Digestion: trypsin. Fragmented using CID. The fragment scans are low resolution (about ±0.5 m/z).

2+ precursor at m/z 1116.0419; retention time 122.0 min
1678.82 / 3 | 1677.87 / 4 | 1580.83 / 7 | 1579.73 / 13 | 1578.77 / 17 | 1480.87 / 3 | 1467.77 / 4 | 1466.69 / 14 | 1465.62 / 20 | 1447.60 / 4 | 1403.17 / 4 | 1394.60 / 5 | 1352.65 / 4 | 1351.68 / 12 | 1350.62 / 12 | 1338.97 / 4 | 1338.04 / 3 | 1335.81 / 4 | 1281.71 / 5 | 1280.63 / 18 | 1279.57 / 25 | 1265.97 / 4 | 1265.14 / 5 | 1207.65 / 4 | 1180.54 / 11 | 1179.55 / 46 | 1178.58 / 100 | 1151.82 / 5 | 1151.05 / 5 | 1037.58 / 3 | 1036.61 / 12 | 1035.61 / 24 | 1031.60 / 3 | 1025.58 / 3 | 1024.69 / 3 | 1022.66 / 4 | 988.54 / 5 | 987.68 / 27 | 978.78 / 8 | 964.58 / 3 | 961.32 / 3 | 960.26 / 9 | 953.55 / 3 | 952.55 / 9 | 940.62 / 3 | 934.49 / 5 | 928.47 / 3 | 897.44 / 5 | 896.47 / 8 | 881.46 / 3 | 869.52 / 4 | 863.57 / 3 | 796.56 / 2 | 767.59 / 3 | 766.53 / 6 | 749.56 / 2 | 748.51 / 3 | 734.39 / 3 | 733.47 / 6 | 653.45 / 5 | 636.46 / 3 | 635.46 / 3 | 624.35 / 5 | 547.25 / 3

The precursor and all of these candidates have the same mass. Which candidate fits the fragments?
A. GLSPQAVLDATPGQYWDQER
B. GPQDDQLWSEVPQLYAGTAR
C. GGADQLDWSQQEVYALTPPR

Candidate A, GLSPQAVLDATPGQYWDQER.

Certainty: firm
Peak labels:
m/z 547.25: y4
m/z 635.46: b7-H2O
m/z 653.45: b7
m/z 748.51: b8-H2O
m/z 766.53: b8
m/z 767.59: b8 isotope
m/z 863.57: b9-H2O
m/z 881.46: b9
m/z 896.47: y6
m/z 897.44: y6 isotope
m/z 934.49: b10-H2O
m/z 952.55: b10
m/z 953.55: b10 isotope
m/z 987.68: y17++
m/z 1025.58: a11
m/z 1035.61: b11-H2O
m/z 1178.58: y9
m/z 1179.55: y9 isotope
m/z 1207.65: b13
m/z 1279.57: y10
m/z 1280.63: y10 isotope
m/z 1335.81: b14
m/z 1350.62: y11
m/z 1351.68: y11 isotope
m/z 1447.60: y12-H2O
m/z 1465.62: y12
m/z 1466.69: y12 isotope
m/z 1480.87: b15-H2O
m/z 1578.77: y13
m/z 1579.73: y13 isotope
m/z 1677.87: y14
m/z 1678.82: y14 isotope